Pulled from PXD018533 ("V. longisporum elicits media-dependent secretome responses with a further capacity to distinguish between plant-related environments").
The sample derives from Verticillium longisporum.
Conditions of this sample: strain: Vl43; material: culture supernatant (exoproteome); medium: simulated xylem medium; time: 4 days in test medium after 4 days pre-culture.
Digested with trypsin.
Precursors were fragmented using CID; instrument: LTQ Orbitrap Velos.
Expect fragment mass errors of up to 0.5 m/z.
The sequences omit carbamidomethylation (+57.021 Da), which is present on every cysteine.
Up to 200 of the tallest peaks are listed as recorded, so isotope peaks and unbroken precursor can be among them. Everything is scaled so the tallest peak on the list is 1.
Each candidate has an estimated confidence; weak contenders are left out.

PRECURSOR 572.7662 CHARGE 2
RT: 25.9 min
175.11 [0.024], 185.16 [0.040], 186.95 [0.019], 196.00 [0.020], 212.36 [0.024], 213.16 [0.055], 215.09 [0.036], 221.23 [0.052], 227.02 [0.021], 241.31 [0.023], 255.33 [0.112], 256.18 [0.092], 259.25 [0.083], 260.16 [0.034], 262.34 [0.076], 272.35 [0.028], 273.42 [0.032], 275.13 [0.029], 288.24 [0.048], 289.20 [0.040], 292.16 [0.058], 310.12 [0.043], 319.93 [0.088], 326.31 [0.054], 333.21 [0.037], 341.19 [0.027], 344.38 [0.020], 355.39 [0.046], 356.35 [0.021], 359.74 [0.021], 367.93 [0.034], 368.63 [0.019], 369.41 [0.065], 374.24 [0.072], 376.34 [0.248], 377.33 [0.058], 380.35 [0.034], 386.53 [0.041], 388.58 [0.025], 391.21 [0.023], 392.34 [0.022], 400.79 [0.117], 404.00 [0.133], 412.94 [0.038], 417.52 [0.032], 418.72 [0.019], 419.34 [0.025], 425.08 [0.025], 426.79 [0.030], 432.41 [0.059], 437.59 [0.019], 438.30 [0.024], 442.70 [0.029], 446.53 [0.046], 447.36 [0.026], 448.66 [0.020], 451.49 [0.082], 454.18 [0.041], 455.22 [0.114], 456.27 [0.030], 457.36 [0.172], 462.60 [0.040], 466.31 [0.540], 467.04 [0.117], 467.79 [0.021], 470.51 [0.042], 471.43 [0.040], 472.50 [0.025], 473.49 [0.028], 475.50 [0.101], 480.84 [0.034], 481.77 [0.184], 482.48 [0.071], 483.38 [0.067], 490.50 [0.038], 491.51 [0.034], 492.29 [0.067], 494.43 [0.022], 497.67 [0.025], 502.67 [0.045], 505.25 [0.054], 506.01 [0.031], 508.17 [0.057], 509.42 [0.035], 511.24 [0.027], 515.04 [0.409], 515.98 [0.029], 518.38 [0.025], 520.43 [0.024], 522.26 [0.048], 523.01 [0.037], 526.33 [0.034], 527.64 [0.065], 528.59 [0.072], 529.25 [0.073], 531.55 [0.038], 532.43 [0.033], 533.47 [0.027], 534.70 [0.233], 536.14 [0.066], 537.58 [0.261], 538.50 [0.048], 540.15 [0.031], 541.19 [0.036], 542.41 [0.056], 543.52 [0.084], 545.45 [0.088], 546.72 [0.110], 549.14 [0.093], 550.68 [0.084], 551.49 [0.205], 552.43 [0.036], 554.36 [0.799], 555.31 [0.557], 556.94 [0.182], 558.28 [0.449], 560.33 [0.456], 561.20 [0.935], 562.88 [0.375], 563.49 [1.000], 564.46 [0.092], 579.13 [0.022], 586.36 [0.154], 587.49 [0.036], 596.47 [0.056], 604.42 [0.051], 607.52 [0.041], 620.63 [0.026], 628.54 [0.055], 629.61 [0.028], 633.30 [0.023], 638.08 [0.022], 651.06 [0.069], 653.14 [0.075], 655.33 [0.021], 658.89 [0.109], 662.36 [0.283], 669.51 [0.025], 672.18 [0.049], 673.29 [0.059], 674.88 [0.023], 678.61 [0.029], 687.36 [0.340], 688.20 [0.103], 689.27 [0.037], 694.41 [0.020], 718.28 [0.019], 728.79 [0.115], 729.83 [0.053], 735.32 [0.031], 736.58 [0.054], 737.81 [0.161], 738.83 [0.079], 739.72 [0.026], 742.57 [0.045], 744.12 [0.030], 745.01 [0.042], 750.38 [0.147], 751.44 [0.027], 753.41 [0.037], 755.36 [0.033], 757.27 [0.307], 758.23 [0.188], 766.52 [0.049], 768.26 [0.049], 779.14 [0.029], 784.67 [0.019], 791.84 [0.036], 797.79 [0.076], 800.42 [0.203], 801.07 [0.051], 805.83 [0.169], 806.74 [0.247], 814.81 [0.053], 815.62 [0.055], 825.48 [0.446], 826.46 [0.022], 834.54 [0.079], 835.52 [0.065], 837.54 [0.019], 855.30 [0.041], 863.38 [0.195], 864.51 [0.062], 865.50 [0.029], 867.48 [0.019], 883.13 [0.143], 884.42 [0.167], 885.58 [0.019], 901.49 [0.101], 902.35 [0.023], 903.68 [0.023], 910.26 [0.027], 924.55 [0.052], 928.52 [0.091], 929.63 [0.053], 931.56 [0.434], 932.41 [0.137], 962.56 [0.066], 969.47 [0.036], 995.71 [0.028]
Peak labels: 563.49: y(5), 825.48: y(7), 662.36: y(6), 750.38: b(7)-18, 455.22: a(4), 564.46: y(5) 13C, 492.29: y(4), 221.23: b(2), 751.44: b(7)-18 13C, 175.11: y(1), 826.46: y(7) 13C
Top candidate: YGVYVADDSR
Match probability: 99%
Modified residues: none; Elemental formula: C50H73N13O18; Precursor error: -1.6 ppm; Observed mass: 1143.518 Da